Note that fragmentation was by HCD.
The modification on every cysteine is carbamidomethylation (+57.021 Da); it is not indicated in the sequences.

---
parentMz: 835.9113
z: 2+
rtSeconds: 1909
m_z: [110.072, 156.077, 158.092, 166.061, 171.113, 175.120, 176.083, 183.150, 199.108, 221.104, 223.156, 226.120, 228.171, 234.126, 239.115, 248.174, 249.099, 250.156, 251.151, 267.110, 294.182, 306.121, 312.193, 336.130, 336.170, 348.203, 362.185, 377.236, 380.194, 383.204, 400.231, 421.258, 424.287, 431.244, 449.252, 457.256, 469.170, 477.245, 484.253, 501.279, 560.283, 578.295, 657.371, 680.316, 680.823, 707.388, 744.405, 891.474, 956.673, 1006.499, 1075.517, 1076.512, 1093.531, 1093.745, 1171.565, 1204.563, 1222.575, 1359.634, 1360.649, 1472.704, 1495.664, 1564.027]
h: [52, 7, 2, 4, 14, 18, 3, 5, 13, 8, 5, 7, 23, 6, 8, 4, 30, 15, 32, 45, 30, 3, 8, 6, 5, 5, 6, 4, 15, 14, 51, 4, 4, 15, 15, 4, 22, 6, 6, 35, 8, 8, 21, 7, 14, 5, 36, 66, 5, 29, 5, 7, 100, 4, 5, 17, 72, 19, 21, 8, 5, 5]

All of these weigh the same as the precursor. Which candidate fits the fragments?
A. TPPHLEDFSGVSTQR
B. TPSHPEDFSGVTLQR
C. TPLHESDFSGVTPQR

Select C (TPLHESDFSGVTPQR).

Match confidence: 99%
Peaks accounted for: 1093.531: y(10) | 1222.575: y(11) | 891.474: y(8) | 110.072: Imm-H | 400.231: y(3) | 267.110: internal-HE | 744.405: y(7) | 501.279: y(4) | 251.151: internal-LH | 249.099: internal-HE-H2O | 294.182: b(3)-H2O | 1006.499: y(9) | 469.170: internal-HESD | 657.371: y(6) | 1360.649: y(12) isotope | 1359.634: y(12) | 175.120: y(1) | 1204.563: y(11)-H2O | 449.252: b(4) | 431.244: b(4)-H2O | 380.194: internal-LHE | 171.113: a(2) | 383.204: y(3)-NH3 | 199.108: b(2) | 560.283: b(5)-H2O | 578.295: b(5) | 239.115: internal-HE-CO | 1472.704: y(13) | 312.193: b(3) | 226.120: internal-PQ | 680.316: y(12) 2+ | 1076.512: y(10)-NH3 | 484.253: y(4)-NH3 | 362.185: internal-LHE-H2O | 477.245: internal-PLHE | 1075.517: y(10)-H2O | 348.203: internal-PLH | 223.156: internal-LH-CO | 421.258: a(4) | 158.092: y(1)-NH3